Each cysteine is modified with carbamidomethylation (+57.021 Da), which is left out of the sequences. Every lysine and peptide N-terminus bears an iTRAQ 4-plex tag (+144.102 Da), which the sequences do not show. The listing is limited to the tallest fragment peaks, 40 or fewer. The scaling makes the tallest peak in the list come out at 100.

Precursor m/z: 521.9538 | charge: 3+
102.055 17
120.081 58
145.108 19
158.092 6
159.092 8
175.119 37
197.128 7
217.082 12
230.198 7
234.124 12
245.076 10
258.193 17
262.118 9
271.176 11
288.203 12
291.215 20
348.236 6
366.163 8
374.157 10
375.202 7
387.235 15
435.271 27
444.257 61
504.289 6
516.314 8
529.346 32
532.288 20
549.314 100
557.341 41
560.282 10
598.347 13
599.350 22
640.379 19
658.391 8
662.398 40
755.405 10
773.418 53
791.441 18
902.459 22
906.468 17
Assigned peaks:
102.06: imm E
120.08: imm F
145.11: tag ion
158.09: y1-NH3+
175.12: y1+
217.08: int TD
230.20: a1+
234.12: int NF-CO
245.08: int DE
258.19: b1+
262.12: int NF
271.18: y2-NH3+
288.20: y2+
375.20: int INF
387.24: b2+
435.27: y3+
444.26: b3+
529.35: a4+
532.29: y4-NH3+
549.31: y4+
557.34: b4+
640.38: b5-H2O+
658.39: b5+
662.40: y5+
755.41: b6-H2O+
773.42: b6+
791.44: y6+
902.46: b7+
906.47: y7+
Peptide call: LEGLTDEINFLR [very strong, 99%]
Molecular formula: C67[13C]3H114N17[15N]O22
Theoretical neutral mass: 1562.8426 Da
Error: -1.9 ppm
Bond coverage: 11 of 11
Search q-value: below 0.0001
Measured neutral mass: 1562.840 Da

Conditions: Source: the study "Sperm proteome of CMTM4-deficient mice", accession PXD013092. Sample organism: Mus musculus. Digest: trypsin. The instrument was Q Exactive.